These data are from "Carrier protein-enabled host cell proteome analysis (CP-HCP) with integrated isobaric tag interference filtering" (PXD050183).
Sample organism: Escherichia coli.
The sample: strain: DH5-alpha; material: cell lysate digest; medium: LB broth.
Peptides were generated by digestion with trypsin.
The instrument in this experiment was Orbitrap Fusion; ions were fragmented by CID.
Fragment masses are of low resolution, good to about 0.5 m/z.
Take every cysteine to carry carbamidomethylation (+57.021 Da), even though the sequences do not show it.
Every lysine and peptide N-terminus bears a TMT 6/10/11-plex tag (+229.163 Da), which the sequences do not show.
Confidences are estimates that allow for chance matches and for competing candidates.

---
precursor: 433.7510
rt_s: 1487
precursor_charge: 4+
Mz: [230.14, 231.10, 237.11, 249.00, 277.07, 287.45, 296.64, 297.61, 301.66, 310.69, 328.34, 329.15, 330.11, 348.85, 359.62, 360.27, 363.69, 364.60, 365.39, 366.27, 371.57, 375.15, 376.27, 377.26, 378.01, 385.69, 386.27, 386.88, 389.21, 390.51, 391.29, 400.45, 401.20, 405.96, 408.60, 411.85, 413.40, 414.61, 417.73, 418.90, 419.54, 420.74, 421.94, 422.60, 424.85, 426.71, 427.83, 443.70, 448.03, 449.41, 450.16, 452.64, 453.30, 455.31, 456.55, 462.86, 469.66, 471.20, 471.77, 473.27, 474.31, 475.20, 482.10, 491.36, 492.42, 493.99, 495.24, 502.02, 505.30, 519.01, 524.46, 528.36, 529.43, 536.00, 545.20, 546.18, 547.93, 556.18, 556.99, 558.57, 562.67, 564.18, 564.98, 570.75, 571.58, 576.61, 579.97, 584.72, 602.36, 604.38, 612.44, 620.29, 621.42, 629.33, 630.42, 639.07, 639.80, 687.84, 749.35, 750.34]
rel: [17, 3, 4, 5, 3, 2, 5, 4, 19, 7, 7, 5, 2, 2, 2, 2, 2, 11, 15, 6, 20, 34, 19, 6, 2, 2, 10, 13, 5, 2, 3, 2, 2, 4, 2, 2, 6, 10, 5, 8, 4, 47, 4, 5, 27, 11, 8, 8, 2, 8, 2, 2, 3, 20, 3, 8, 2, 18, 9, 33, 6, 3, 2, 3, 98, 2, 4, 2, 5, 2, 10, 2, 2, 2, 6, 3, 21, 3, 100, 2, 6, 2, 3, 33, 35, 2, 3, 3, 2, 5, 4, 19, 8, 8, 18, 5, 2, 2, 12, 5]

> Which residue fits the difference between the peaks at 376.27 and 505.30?
The observed gap, 129.03, agrees with the residue mass of glutamate (E), 129.04.

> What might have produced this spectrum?
- GVSFEIEHVEK, probability 99%

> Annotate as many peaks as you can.
ion	m/z
y1 +K	376.27
y2 +E	505.30
y3 +V	604.38
y6^2+ +IEH	492.42
y7^2+ +E	556.99
y8^2+ +F	630.42
y8^3+	420.74
b2 +GV	386.27
b3 +S	473.27
b4 +F	620.29
b5 +E	749.35
b5^2+	375.15
y5-H2O^2+	426.71
y7-H2O^2+	547.93
b3-H2O	455.31
y1 iso1	377.26
b3 iso1	474.31
b4 iso1	621.42
b5 iso1	750.34

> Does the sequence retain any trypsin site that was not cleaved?
There are none.